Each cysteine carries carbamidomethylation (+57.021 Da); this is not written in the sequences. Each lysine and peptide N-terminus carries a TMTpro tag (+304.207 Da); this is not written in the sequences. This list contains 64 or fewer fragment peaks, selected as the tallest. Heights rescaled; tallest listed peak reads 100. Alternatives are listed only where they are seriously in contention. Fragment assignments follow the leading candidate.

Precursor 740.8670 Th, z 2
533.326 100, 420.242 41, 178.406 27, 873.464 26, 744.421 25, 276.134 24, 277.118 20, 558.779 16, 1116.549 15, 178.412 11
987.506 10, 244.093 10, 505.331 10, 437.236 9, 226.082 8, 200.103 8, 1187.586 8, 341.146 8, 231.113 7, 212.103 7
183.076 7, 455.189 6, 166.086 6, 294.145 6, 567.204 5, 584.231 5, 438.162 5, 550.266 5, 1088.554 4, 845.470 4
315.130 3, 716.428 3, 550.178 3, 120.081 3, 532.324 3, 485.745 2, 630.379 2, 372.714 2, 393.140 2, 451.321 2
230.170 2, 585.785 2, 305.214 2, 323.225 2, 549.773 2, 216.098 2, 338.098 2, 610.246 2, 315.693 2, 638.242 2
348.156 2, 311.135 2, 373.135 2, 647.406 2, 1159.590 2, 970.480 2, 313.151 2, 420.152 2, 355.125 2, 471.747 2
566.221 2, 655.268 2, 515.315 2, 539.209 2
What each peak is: y1 +F = 166.086; y2 +Q = 294.145; b1 +D = 420.242; b2 +I = 533.326; b3 +P = 630.379; b4 +N = 744.421; b5 +E = 873.464; b6 +N = 987.506; b7 +E = 1116.549; b8 +A = 1187.586; y2-H2O = 276.134; y2-NH3 = 277.118; y3-NH3 = 348.156; b2-H2O = 515.315; b6-NH3 = 970.480; a2 = 505.331; a4 = 716.428; a5 = 845.470; a7 = 1088.554; a8 = 1159.590; int(AQ) = 200.103; int(PN) = 212.103; int(NE-CO) = 216.098; int(NE-H2O) = 226.082; int(NE) = 244.093; int(NEA) = 315.130; int(PNE) = 341.146; int(ENE-H2O) = 355.125; int(ENE) = 373.135; int(PNEN) = 455.189; int(PNENE) = 584.231; int(PNENEA) = 655.268; imm. F = 120.081; tag ion = 305.214
Match: DIPNENEAQF
Conf.: firm
Not ruled out: none found
Theoretical neutral mass: 1479.7166 Da; Matched intensity: 74%; Cleavages seen: 9 of 9; Measured neutral mass: 1479.719 Da; Peptide ends: one end was not made by the enzyme; Stretches of unproven order: none

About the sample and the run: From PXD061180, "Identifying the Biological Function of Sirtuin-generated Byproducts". This one is from Homo sapiens. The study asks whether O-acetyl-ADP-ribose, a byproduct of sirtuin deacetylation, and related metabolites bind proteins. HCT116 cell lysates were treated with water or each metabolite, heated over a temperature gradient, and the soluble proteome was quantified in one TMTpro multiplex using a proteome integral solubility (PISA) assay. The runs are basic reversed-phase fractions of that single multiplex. Conditions of this sample: strain: HCT116; material: cell lysate; extract: soluble fraction after 48-58 °C heat gradient; multiplexed treatments: water control, O-acetyl-ADP-ribose, ADP-ribose, nicotinamide, NAD, AMP (1 mM each). Cleavage enzyme: trypsin. Peptides were fragmented with HCD and the spectra were recorded on Orbitrap Fusion Lumos.